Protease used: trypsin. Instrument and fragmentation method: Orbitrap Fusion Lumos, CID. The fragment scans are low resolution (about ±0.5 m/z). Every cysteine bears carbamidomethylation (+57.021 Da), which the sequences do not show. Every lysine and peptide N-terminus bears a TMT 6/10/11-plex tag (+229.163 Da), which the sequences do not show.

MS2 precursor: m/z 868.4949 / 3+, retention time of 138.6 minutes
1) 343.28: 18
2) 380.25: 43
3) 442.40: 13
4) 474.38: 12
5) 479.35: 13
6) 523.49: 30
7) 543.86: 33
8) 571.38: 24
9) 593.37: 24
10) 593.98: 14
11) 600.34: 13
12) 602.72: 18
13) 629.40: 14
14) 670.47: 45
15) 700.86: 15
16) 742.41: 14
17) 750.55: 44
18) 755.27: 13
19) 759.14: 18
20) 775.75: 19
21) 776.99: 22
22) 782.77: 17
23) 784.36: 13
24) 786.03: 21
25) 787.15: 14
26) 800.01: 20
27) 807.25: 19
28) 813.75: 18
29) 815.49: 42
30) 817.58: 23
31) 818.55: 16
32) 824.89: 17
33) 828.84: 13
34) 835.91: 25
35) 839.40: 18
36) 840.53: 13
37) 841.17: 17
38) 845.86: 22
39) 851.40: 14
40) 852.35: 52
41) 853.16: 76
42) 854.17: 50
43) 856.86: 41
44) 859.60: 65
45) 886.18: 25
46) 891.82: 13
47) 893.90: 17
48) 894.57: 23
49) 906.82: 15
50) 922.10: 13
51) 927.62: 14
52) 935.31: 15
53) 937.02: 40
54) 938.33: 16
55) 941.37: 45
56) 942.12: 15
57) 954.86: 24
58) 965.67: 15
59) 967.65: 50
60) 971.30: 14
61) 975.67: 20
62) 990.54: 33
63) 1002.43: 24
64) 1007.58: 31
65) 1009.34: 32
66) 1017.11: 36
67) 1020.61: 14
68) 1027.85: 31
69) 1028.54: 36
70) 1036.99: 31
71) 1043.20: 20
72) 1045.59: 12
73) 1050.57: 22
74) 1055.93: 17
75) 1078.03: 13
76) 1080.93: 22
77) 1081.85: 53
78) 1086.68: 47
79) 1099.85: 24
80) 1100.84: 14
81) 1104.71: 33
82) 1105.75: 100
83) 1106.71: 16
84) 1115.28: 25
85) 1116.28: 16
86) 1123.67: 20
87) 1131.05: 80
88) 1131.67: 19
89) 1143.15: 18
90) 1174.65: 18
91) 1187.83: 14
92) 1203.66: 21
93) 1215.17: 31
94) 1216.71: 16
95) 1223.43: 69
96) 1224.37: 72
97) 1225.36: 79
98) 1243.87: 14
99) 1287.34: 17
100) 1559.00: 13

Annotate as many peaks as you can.
343.28: b1
380.25: y4^2
442.40: b2
523.49: y7^2
543.86: y12^3
571.38: b3
602.72: b9^2
629.40: y3-NH3
670.47: b4
700.86: y10^2
750.55: y11^2
817.58: b5
818.55: b5 M+1
893.90: y14^2
967.65: y15^2
975.67: b7
1017.11: y16^2
1027.85: b17-H2O^2
1036.99: b17^2
1045.59: y7
1081.85: y17^2
1104.71: b8
1105.75: b18-H2O^2
1131.05: y18^2
1174.65: y8
1203.66: b9
1559.00: b12

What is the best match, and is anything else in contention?
IVEVFGTEVLLENGDINRK - very strong, 99%